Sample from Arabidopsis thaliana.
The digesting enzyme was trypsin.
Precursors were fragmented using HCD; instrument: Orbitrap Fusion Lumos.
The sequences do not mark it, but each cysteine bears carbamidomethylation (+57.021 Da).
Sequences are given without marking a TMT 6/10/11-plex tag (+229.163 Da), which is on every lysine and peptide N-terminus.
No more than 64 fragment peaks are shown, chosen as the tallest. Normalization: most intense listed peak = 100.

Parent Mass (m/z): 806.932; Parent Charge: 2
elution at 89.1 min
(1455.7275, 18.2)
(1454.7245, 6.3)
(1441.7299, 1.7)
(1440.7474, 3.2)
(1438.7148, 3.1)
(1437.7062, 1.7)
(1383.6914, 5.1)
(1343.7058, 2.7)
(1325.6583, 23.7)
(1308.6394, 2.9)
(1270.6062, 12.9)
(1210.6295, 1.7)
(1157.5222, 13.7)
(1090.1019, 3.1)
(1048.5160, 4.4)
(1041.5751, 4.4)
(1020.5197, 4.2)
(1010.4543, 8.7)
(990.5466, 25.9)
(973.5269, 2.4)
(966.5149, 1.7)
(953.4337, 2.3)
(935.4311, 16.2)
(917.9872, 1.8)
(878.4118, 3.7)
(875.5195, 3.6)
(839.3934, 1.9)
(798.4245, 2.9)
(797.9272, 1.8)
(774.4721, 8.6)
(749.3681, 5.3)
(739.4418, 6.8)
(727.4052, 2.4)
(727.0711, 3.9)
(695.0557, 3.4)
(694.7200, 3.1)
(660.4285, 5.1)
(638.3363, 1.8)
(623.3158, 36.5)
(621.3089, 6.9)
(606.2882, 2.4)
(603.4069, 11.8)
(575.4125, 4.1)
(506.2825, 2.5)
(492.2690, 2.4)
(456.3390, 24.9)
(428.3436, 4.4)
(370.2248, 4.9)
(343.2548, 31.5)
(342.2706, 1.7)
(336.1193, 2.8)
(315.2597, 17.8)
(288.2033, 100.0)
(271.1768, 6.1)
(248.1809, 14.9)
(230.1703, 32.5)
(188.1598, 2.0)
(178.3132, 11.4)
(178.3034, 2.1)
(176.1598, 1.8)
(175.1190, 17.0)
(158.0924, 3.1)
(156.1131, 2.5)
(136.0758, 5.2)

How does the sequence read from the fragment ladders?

The precursor's neutral mass is 1611.849 Da, given m/z 806.932 and charge 2+.

Take water plus a proton (19.018) as the start and read the y series from the C-terminus:
y1 175.1190: +156.1012 = R
y2 288.2033: +113.0843 = L/I
y? 623.3158: +335.1125 = residues left unassigned
y? 839.3934: +216.0776 = a gap consistent with D + T, or E + S
y? 953.4337: +114.0403 = N
y? 1010.4543: +57.0206 = G
y? 1157.5222: +147.0679 = F
y? 1270.6062: +113.0840 = L/I
From the final y ion to the whole peptide (MH+): 342.25 = L/I with the terminal +229.16

The b-ion series, read from the N-terminus, with a start of 1.007 (one proton):
b1 343.2548: +342.2475 = L/I with the terminal +229.16
b2 456.3390: +113.0842 = L/I
b3 603.4069: +147.0679 = F
b4 660.4285: +57.0216 = G
b5 774.4721: +114.0436 = N
b6 875.5195: +101.0474 = T
b7 990.5466: +115.0271 = D
b9 1210.6295: +220.0829 = a gap consistent with G + Y
b10 1325.6583: +115.0288 = D
Difference between MH+ less water and the last b ion: 269.19 = a gap consistent with L/I + R

Sequence with mass gaps: LLFGNTD[220.0829 Da]DLR. L stands for leucine or isoleucine, which have the same mass.

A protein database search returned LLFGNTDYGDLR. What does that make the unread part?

- YG: calculated 220.085, observed 220.0829
Its calculated mass is 1611.846 Da, and the precursor gives 1611.849.

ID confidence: 99%
Assignments: 175.12 y1, 288.20 y2, 623.32 y5, 839.39 y7, 953.43 y8, 1010.45 y9, 1157.52 y10, 1270.61 y11, 343.25 b1, 456.34 b2, 603.41 b3, 660.43 b4, 774.47 b5, 875.52 b6, 990.55 b7, 1210.63 b9, 1325.66 b10, 158.09 y1-NH3, 271.18 y2-NH3, 606.29 y5-NH3, 935.43 y8-H2O, 973.53 b7-NH3, 1308.64 b10-NH3, 315.26 a1, 428.34 a2, 575.41 a3, 797.93 precursor-H2O++, 798.42 precursor-NH3++, 336.12 int DYG, 136.08 imm Y, 230.17 tag ion